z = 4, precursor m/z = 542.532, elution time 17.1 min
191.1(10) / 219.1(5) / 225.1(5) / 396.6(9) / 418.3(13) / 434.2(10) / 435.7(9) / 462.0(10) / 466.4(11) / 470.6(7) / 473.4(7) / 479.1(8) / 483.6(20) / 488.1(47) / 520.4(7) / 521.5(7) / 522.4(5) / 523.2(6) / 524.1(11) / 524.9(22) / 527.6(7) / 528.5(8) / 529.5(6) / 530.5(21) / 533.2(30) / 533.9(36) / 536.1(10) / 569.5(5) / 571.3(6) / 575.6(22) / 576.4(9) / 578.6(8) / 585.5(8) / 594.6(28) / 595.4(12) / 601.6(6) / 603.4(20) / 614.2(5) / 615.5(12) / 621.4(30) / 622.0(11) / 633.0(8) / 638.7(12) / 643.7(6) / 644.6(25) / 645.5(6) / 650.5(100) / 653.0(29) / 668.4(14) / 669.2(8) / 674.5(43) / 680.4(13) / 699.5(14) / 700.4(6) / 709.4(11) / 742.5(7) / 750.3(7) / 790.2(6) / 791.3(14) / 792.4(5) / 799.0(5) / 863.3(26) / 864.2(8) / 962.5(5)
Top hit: AFSHGSYLVQHQKIHTGEK, probability 99%
Molecular formula: C97H147N29O28
Calculated mass: 2166.0970 Da
Matched intensity: 39%
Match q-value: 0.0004
Stretches of unproven order: S3-S6, Q10-H11, Q12-K13, T16-E18
What each peak is: y_4 at 434.2, y_5 +H at 571.3, y_10++ at 603.4, y_11++ +V at 653.0, y_12++ +L at 709.4, y_13++ +Y at 791.3, y_17+++ at 650.5, y_18+++ +F at 699.5, b_2 +AF at 219.1, b_7 at 750.3, b_9 +LV at 962.5, b_11++ +QH at 614.2, b_13++ +QK at 742.5, b_14++ +I at 799.0, b_14+++ at 533.2, b_18+++ at 674.5, a_2 at 191.1, b_8 or y_15++ at 863.3

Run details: Recorded for this sample: run type: standard; material: synthetic tryptic peptide pool. Spectra were acquired by CID fragmentation; the instrument was Orbitrap Fusion ETD. Fragment m/z values are accurate only to about 0.5. No biological sample was used; the peptides were synthesised.